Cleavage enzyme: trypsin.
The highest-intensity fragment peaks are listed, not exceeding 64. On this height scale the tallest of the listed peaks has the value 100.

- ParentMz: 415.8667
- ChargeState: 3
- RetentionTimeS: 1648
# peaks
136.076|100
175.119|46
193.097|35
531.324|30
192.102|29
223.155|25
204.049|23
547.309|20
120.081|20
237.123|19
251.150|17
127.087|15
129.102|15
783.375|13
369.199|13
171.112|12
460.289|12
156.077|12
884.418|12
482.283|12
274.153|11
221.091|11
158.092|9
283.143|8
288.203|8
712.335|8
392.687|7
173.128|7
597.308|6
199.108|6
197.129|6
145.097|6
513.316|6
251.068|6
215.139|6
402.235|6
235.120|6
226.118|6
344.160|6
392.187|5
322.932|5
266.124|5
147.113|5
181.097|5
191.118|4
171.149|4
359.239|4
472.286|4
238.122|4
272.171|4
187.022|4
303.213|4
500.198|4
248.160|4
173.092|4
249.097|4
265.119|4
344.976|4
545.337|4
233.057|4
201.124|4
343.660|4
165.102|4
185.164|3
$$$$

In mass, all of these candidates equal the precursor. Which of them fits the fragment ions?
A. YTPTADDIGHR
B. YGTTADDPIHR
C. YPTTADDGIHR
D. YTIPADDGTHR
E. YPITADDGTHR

Candidate A: YTPTADDIGHR.

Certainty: 99%
Ion assignments: 136.076 = immonium Y | 158.092 = y1-NH3 | 175.119 = y1 | 237.123 = a2 | 265.119 = b2 | 344.160 = b3-H2O | 369.199 = y3 | 392.187 = y7++ | 482.283 = y4 | 500.198 = internal-PTADD | 597.308 = y5 | 712.335 = y6 | 783.375 = y7 | 884.418 = y8